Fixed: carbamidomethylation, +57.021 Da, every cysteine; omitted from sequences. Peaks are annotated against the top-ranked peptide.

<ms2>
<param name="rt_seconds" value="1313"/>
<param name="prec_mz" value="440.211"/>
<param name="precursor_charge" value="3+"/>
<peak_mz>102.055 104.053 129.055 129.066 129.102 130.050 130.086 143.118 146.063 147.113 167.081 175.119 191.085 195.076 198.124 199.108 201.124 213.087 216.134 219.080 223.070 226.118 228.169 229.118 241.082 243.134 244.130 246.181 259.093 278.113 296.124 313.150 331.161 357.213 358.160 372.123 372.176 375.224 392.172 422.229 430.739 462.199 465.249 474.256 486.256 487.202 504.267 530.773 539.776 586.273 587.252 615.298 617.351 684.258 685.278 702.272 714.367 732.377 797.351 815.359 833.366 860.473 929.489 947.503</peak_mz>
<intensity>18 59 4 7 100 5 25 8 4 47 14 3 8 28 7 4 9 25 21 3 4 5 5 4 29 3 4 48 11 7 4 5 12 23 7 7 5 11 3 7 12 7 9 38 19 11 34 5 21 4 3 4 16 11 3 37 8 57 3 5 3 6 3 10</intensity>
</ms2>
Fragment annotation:
mz,ion
147.113,y1 +K
246.181,y2 +V
375.224,y3 +E
504.267,y4 +E
617.351,y5 +L
732.377,y6 +D
860.473,y7 +K
430.739,y7++
947.503,y8 +S
474.256,y8++
539.776,y9++ +M
241.082,b2 +[-17.0265]-QE
372.123,b3 +M
587.252,b5 +SK
702.272,b6 +D
815.359,b7 +L
129.102,y1-H2O
130.086,y1-NH3
228.169,y2-H2O
357.213,y3-H2O
486.256,y4-H2O
714.367,y6-H2O
422.229,y7-NH3++
929.489,y8-H2O
465.249,y8-H2O++
530.773,y9-H2O++
223.070,b2-H2O
797.351,b7-H2O
213.087,a2
191.085,MS-CO internal
198.124,SK-H2O internal
201.124,DL-CO internal
216.134,SK internal
219.080,MS internal
229.118,DL internal
243.134,LE internal
244.130,KD internal
259.093,EE internal
313.150,SKD-H2O internal
331.161,SKD internal
358.160,DLE internal
372.176,LEE internal
462.199,MSKD internal
487.202,DLEE internal
102.055,imm. E
104.053,imm. M
Best hit: [-17.0265]-QEMSKDLEEVK
P(correct): 99%
Competing matches: none
Modified residues: cyclisation to pyroglutamate on the N-terminus; Molecular formula: C55H91N13O22S; Matched intensity: 87%; Backbone bonds with an ion: 9 of 10; Protein match: Apolipoprotein A-I (APOA1, P02647); Stretches of unproven order: Q1-E2

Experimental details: Sample from Homo sapiens. The sample: material: high density lipoprotein (HDL) particles; clinical group: healthy control; fraction: SCX salt step 2 mM; method: 2D SCX/RP LC-MS/MS, Q Exactive. Protein digestion was performed with trypsin. The peptide ions were fragmented by HCD.